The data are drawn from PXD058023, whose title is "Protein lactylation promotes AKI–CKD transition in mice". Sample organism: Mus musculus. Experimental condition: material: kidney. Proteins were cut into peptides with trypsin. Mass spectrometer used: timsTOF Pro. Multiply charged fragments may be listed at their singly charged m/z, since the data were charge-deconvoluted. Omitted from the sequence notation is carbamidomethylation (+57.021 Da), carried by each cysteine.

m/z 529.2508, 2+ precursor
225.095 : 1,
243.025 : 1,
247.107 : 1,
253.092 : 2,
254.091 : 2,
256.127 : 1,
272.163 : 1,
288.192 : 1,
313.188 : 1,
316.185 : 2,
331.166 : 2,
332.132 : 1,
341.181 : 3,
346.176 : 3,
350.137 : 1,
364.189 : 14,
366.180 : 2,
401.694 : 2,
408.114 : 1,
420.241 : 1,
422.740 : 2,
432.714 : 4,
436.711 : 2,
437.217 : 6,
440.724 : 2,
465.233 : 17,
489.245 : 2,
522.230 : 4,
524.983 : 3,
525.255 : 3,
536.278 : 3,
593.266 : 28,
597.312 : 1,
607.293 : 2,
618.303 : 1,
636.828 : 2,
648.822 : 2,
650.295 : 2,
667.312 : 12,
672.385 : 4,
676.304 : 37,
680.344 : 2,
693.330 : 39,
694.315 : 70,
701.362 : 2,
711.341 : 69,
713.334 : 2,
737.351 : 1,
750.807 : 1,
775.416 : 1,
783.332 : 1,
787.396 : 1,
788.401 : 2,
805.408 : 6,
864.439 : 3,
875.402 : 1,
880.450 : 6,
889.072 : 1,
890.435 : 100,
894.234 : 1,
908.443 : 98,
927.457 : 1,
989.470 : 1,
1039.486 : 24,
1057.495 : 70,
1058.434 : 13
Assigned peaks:
| m/z | ion |
|---|---|
| 364.189 | y2 +K[hydroxyisobutyryl]M |
| 465.233 | y3 +T |
| 536.278 | y4 +A |
| 805.408 | y7 +PTA |
| 253.092 | b2 +DH |
| 522.230 | b5 +PTA |
| 593.266 | b6 +A |
| 694.315 | b7 +T |
| 908.443 | b8 +K[hydroxyisobutyryl] |
| 346.176 | y2-H2O |
| 787.396 | y7-H2O |
| 332.132 | b3-H2O |
| 676.304 | b7-H2O |
| 890.435 | b8-H2O |
| 225.095 | a2 |
| 880.450 | a8 |
| 1057.495 | precursor |
| 288.192 | int. TK[hydroxyisobutyryl]-CO |
| 316.185 | int. TK[hydroxyisobutyryl] |
| 341.181 | int. PTAA |
Best hit: DHPTAATK[hydroxyisobutyryl]M (prob. 90%)
Monoisotopic mass: 1056.4910 Da; Mass error: -3.7 ppm; Precursor neutral mass: 1056.487 Da; Residues whose order the peaks leave open: D1-H2, P3-A5